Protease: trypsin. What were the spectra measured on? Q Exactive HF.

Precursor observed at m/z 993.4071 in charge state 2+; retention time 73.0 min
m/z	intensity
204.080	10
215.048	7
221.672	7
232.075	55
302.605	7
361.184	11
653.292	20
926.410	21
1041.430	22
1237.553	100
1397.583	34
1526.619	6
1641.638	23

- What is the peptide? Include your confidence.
  AC[+57.0215]IDEC[+57.0215]PVDC[+57.0215]IYEGER
Match confidence: 99%

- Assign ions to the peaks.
  * 204.080 = a2
* 232.075 = b2
* 361.184 = y3
* 653.292 = y5
* 926.410 = y7
* 1041.430 = y8
* 1237.553 = y10
* 1397.583 = y11
* 1526.619 = y12
* 1641.638 = y13

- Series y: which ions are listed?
  y3, y5, y7, y8, y10, y11, y12 and y13.